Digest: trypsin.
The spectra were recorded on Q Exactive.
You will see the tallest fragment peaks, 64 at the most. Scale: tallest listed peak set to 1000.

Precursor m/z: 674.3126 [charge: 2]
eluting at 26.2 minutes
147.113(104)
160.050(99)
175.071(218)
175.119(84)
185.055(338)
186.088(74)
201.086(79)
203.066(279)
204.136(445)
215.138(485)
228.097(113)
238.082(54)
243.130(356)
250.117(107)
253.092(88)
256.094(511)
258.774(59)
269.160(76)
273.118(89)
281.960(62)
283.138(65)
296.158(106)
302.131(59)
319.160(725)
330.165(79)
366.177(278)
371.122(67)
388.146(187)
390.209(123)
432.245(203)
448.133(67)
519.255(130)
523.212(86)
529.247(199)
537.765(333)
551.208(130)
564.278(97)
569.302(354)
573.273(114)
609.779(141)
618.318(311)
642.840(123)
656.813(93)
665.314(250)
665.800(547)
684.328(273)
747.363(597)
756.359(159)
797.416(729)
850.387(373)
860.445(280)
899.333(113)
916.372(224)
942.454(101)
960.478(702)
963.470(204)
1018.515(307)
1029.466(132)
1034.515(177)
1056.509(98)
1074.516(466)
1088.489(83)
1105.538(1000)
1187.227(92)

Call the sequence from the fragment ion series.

A neutral mass of 1346.611 Da follows from the precursor at m/z 674.3126 with charge 2+.

Starting from water plus a proton (19.018), the y series reads from the C-terminus:
y1 147.113: +128.095 = K
y2 204.136: +57.023 = G
y3 319.160: +115.024 = a gap consistent with D
y4 432.245: +113.085 = L/I
y5 569.302: +137.057 = H
y6 684.328: +115.026 = D
y7 797.416: +113.088 = L/I
y8 960.478: +163.062 = Y
y9 1074.516: +114.038 = N
Going from the last y ion to the whole peptide (MH+): 273.10 = perhaps S + W (order unknown)

b ladder from the N-terminus, baseline proton = 1.007:
b2 203.066: +202.059 = perhaps A + M, or C + V, or D + S (order unknown)
b4 388.146: +185.080 = perhaps A + N, or G + Q (order unknown)
b5 551.208: +163.062 = Y
b ion 916.372: +365.164 = residues not identified by this step
b ion 1029.466: +113.094 = L/I
From the end of the b ladder to the whole peptide (MH+, less water): 300.14 = perhaps H + Y, or N + W (order unknown)

b 203.066 plus y 1074.516 differs from the neutral mass plus two protons by 71.04 = A

So far the sequence reads [gap 202.059]ANYLDHL[gap 115.024]GK, with masses in place of the unread parts. Leu and Ile weigh the same, so both are written L.

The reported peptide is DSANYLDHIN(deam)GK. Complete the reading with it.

DS accounts for the 202.059 gap (calc. 202.059).
N(deam) accounts for the 115.024 gap (calc. 115.027).
Whole peptide: calculated 1346.610 Da, measured 1346.611.

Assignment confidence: firm
Ions assigned: 147.113 is y1, 175.071 is a2, 185.055 is b2-18, 186.088 is int(AN), 203.066 is b2, 204.136 is y2, 253.092 is int(DH), 256.094 is b3-18, 273.118 is int(SAN), 302.131 is y3-17, 319.160 is y3, 366.177 is int(LDH), 371.122 is b4-17, 388.146 is b4, 390.209 is y7-18^2, 432.245 is y4, 523.212 is a5, 529.247 is y9-17^2, 537.765 is y9^2, 551.208 is b5, 564.278 is y10-18^2, 569.302 is y5, 573.273 is y10^2, 665.314 is prec-18^2, 665.800 is prec-17^2, 684.328 is y6, 797.416 is y7, 916.372 is b8, 942.454 is y8-18, 960.478 is y8, 1029.466 is b9, 1056.509 is y9-18, 1074.516 is y9